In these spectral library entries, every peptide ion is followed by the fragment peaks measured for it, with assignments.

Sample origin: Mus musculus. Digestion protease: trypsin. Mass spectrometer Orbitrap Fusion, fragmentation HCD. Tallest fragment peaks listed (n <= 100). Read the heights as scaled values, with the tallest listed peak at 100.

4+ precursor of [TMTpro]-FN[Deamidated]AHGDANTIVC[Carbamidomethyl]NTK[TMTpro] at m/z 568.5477
110.071: 9 Imm-H;
116.017: 2;
117.102: 2;
136.076: 2;
169.134: 2;
171.077: 2;
173.494: 6;
173.504: 9;
175.119: 3;
216.098: 2 int. NT;
230.170: 5;
232.112: 2 int. VC[Carbamidomethyl]-CO;
233.181: 2;
258.055: 2;
260.107: 2 int. VC[Carbamidomethyl];
274.187: 4;
275.081: 5 int. C[Carbamidomethyl]N;
281.680: 2;
305.215: 7 whole tag;
324.705: 3 y3-H2O^2;
374.211: 4;
381.152: 2 int. N[Deamidated]AHG;
388.208: 9 b4^2;
388.289: 4;
396.206: 4;
396.531: 5;
404.719: 3 y4-H2O^2;
405.213: 6 y4-NH3^2;
416.719: 8 b5^2;
431.238: 3;
433.747: 3;
441.174: 2;
450.318: 2;
451.321: 40 y1;
473.733: 4;
474.232: 39 b6^2;
477.300: 2;
495.754: 4;
502.273: 4;
509.255: 3;
509.751: 33 b7^2;
518.266: 2;
522.359: 4;
532.216: 2;
534.359: 6 y2-H2O;
544.262: 5;
549.345: 3;
552.369: 18 y2;
552.775: 10;
557.768: 4 b8-H2O^2;
558.261: 2 b8-NH3^2;
566.273: 5;
566.773: 63 b8^2;
573.312: 7;
586.296: 3;
594.292: 6;
594.333: 3;
595.288: 18;
599.286: 6;
599.780: 3;
603.299: 9;
604.366: 4;
607.792: 10;
608.291: 100 b9-H2O^2;
616.799: 5;
617.297: 44 b9^2;
637.351: 2;
637.840: 3;
638.349: 18 b3;
642.324: 3;
648.401: 7 y3-H2O;
649.269: 3;
649.386: 9 y3-NH3;
650.836: 4;
651.329: 3;
659.841: 7;
664.833: 9 b10-H2O^2;
666.412: 17 y3;
672.381: 3;
673.839: 5 b10^2;
688.370: 4;
688.870: 4;
702.368: 13;
702.869: 13;
747.413: 4 a4;
769.434: 5;
774.474: 2;
775.408: 10 b4;
808.432: 4 y4-H2O;
809.417: 10 y4-NH3;
826.443: 11 y4;
861.505: 2;
908.483: 4 y5-NH3;
925.514: 3 y5;
947.456: 3 b6;
974.564: 3;
975.565: 3;
978.574: 3;
979.578: 4;
981.582: 3
Reliability: 0.95